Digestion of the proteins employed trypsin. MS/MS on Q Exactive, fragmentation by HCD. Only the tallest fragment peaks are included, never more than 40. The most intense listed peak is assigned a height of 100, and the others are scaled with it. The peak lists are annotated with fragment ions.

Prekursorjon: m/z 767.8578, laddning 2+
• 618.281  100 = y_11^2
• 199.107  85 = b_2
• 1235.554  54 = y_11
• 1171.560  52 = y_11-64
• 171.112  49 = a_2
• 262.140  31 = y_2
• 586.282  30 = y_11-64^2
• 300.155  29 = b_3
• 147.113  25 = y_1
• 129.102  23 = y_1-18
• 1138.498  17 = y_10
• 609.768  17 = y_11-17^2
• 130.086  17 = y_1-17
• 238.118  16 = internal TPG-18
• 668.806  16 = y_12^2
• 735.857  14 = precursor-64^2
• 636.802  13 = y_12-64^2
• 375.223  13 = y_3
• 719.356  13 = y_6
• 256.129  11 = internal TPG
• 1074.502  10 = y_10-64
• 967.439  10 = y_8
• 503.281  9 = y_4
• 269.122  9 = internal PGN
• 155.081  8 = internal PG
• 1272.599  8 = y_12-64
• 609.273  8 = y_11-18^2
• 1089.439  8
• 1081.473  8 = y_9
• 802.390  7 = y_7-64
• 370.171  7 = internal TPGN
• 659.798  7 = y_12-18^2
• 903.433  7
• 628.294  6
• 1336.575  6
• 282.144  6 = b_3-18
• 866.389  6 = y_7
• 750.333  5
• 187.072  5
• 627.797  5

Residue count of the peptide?
It has 14 residues.

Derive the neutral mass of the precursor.
1533.701 Da, which is the difference m/z − 1.00728 multiplied by 2.

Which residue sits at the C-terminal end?
Lysine, symbol K.

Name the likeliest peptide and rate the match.
TPTPGNTM[+15.9949]SEQLDK
Conf.: confident, 99%
Other candidates: nothing close

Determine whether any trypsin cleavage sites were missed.
Missed sites: 0.

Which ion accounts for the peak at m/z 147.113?
Ion: y_1. m/z: 147.113. Corresponds to the last residue (K), charge 1+.

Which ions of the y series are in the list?
y1, y2, y3, y4, y6, y7, y8, y9, y10, y11 and y12.